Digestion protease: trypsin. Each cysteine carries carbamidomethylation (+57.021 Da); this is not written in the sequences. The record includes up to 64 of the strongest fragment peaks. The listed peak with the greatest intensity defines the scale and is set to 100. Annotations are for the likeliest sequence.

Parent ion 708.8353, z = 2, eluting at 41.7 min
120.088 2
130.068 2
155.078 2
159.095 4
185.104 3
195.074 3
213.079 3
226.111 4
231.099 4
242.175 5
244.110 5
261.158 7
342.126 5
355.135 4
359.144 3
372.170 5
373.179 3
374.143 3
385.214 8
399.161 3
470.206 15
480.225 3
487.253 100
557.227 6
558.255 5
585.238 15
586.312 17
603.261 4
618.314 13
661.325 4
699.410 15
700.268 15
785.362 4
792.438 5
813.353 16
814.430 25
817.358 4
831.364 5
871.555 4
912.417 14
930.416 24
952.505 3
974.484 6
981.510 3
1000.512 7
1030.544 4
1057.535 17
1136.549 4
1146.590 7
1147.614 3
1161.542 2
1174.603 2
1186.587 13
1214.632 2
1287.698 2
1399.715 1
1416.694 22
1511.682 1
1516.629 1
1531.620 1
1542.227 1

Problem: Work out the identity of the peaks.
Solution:
231.099 → b2+
244.110 → internal GW
261.158 → y2+
342.126 → b3-H2O+
487.253 → y4+
585.238 → b5-H2O+
586.312 → y5+
699.410 → y6+
700.268 → b6-H2O+
813.353 → b7-H2O+
814.430 → y7+
831.364 → b7+
912.417 → b8-H2O+
930.416 → b8+
1000.512 → y8+
1057.535 → y9+
1186.587 → y10+

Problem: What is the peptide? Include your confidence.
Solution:
* ETEGWDIVPENK	0.99

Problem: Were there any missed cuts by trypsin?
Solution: None were missed.

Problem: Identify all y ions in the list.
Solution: y2, y4, y5, y6, y7, y8, y9 and y10.

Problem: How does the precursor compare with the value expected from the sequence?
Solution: The computed m/z is 708.8357; the error is therefore -0.6 ppm.

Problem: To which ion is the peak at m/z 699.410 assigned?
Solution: The ion y6+ accounts for m/z 699.410: the last 6 residues (IVPENK), charge 1+.